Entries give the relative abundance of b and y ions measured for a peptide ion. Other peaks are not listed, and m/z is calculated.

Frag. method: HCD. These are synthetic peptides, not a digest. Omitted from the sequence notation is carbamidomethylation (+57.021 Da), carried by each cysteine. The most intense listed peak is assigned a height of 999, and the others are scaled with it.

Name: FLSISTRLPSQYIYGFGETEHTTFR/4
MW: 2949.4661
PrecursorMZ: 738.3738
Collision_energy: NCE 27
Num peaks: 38
175.119 29 y1
261.160 405 b2
322.187 18 y2
331.174 37 y5²⁺
348.192 133 b3
423.235 20 y3
446.220 26 y7²⁺
510.741 19 y8²⁺
524.283 70 y4
539.252 83 y9²⁺
548.308 12 b5
612.786 74 y10²⁺
615.846 23 b11²⁺
641.297 209 y11²⁺
661.342 56 y5
678.318 20 y17³⁺
697.377 59 b12²⁺
722.828 412 y12²⁺
768.047 17 y19³⁺
779.370 102 y13²⁺
790.384 41 y6
801.729 81 y20³⁺
805.457 17 b7
830.740 332 y21³⁺
860.902 82 y14²⁺
868.434 142 y22³⁺
891.432 152 y7
897.445 999 y23³⁺
918.541 27 b8
935.140 62 y24³⁺
1016.974 16 y17²⁺
1020.474 32 y8
1077.496 104 y9
1224.564 25 y10
1230.684 16 b11
1281.586 101 y11
1393.747 16 b12
1444.649 79 y12

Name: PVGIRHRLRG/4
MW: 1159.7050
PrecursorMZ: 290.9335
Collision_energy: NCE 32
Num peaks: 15
197.128 16 b2
232.140 44 y2
251.166 35 y4²⁺
303.195 121 y7³⁺
319.696 295 y5²⁺
322.202 362 y8³⁺
330.701 27 b6²⁺
345.224 149 y3
355.225 999 y9³⁺
367.234 14 b4
397.746 11 y6²⁺
454.288 62 y7²⁺
482.799 202 y8²⁺
501.326 17 y4
638.385 19 y5

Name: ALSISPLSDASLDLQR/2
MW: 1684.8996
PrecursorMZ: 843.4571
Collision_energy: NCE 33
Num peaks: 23
175.119 65 y1
185.128 190 b2
272.160 298 b3
303.178 35 y2
385.245 13 b4
416.262 192 y3
472.277 72 b5
531.289 69 y4
559.296 9 y10²⁺
569.329 13 b6
607.822 245 y11²⁺
644.373 49 y5
651.338 92 y12²⁺
682.413 6 b7
731.405 111 y6
802.442 231 y7
917.469 154 y8
1004.501 355 y9
1117.585 109 y10
1214.638 999 y11
1301.670 526 y12
1414.754 44 y13
1501.786 58 y14

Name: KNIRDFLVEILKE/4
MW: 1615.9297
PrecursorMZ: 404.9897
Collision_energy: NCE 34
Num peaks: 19
148.060 92 y1
251.665 76 y4²⁺
256.669 19 b4²⁺
276.155 999 y2
314.182 267 b5²⁺
387.716 555 b6²⁺
389.239 605 y3
444.259 996 b7²⁺
493.793 289 b8²⁺
502.324 261 y4
512.330 45 b4
558.314 84 b9²⁺
627.357 93 b5
631.361 236 y10²⁺
631.366 236 y5
730.435 26 y6
774.426 233 b6
887.510 309 b7
986.578 44 b8

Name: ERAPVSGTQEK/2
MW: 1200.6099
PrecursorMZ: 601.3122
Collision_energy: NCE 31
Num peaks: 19
147.113 725 y1
276.155 451 y2
286.151 180 b2
357.188 89 b3
399.709 56 b8²⁺
404.214 79 y3
505.262 102 y4
528.259 176 b10²⁺
536.791 363 y10²⁺
553.309 529 b5
562.283 174 y5
640.341 304 b6
649.315 370 y6
697.363 332 b7
798.410 513 b8
845.436 183 y8
916.473 177 y9
926.469 999 b9
1055.512 836 b10

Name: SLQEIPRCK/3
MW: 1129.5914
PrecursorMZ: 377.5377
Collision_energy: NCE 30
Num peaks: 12
147.113 42 y1
201.123 124 b2
280.652 320 y4²⁺
307.143 42 y2
337.194 76 y5²⁺
401.716 19 y6²⁺
458.225 16 b4
463.245 69 y3
465.745 79 y7²⁺
560.297 999 y4
673.381 250 y5
802.424 137 y6

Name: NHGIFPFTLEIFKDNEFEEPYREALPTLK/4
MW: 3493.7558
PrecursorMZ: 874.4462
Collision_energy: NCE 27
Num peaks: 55
147.113 117 y1
252.109 999 b2
260.197 72 y2
309.131 215 b3
333.672 25 b6²⁺
361.245 21 y3
422.215 267 b4
457.730 55 b8²⁺
458.297 216 y4
514.272 38 b9²⁺
569.283 178 b5
571.381 19 y5
578.793 130 b10²⁺
594.343 127 y10²⁺
635.335 40 b11²⁺
642.419 16 y6
658.864 188 y11²⁺
693.685 72 y17³⁺
723.385 15 y12²⁺
742.707 56 y18³⁺
780.402 90 y19³⁺
796.920 70 y13²⁺
813.404 53 b7
823.416 45 y20³⁺
830.430 33 b14²⁺
861.441 292 y14²⁺
887.452 19 b15²⁺
894.794 42 y22³⁺
914.452 65 b8
918.462 96 y15²⁺
951.973 24 b16²⁺
975.468 25 b24³⁺
975.976 246 y16²⁺
976.167 420 y24³⁺
1013.163 43 b25³⁺
1025.190 394 y25³⁺
1027.536 22 b9
1040.023 174 y17²⁺
1062.885 74 y26³⁺
1079.196 45 b27³⁺
1081.892 461 y27³⁺
1090.028 29 b18²⁺
1113.557 272 y18²⁺
1116.891 12 b28³⁺
1154.550 25 b19²⁺
1156.579 108 b10
1170.099 103 y19²⁺
1187.678 26 y10
1234.621 83 y20²⁺
1269.663 45 b11
1291.163 36 y21²⁺
1316.721 13 y11
1341.687 17 y22²⁺
1416.731 39 b12
1463.747 71 y24²⁺

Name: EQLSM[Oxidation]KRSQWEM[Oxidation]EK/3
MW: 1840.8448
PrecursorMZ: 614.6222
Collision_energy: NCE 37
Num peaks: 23
147.113 999 y1
212.099 648 y3²⁺
258.108 952 b2
276.155 465 y2
371.193 65 b3
423.191 523 y3
458.225 31 b4
477.205 40 y7²⁺
488.748 27 b8²⁺
552.233 199 y4
552.777 53 b9²⁺
555.256 209 y8²⁺
619.303 252 y9²⁺
645.817 34 b10²⁺
692.821 143 y10²⁺
710.338 48 b11²⁺
736.337 430 y11²⁺
738.313 183 y5
792.879 238 y12²⁺
866.371 23 y6
953.403 68 y7
1109.504 29 y8
1237.599 26 y9

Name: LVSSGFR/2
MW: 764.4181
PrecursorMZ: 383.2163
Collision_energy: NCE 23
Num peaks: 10
175.119 24 y1
213.160 233 b2
277.140 10 y5²⁺
300.192 10 b3
322.187 7 y2
326.674 9 y6²⁺
379.209 25 y3
466.241 54 y4
553.273 999 y5
652.341 100 y6